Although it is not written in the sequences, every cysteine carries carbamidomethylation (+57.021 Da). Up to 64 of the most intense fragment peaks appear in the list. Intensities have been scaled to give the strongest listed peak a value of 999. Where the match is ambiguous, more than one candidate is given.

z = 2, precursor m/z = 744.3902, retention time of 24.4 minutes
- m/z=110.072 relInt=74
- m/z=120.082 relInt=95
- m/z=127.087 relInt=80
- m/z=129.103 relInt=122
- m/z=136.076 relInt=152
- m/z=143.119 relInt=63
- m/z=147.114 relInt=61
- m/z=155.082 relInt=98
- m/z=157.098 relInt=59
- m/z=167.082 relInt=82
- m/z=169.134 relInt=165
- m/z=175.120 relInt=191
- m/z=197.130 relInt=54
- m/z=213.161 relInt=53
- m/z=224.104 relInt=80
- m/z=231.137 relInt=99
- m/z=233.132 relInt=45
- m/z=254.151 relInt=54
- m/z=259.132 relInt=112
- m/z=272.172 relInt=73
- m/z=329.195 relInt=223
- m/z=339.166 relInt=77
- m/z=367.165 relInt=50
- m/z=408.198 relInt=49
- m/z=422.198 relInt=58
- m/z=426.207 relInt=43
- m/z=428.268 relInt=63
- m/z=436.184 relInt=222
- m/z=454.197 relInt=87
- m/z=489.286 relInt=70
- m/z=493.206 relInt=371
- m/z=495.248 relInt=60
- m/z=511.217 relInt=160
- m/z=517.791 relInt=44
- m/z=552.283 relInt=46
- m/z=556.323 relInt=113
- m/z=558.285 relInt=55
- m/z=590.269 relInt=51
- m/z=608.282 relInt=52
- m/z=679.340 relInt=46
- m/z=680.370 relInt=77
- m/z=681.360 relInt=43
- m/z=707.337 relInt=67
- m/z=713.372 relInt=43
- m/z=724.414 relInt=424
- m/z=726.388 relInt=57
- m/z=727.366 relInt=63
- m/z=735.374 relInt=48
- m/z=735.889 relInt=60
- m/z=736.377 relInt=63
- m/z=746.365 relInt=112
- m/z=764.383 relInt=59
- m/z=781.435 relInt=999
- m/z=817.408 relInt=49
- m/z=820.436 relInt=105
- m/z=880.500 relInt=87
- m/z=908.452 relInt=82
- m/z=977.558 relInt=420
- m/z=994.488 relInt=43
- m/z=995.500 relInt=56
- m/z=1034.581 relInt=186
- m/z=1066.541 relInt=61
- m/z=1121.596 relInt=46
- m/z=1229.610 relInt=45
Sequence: no peptide assigned
Neutral mass: 1486.766 Da

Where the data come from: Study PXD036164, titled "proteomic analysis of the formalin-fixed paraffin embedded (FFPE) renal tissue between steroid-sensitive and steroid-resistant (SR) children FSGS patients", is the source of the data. The sample derives from Homo sapiens. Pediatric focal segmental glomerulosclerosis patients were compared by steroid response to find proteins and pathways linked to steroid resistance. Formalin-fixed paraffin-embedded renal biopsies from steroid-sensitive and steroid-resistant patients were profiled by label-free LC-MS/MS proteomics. The sample: material: kidney biopsy, formalin-fixed paraffin-embedded; clinical group: focal segmental glomerulosclerosis (children). The sample was digested using trypsin. Spectra were acquired by HCD fragmentation; the instrument was Q Exactive HF.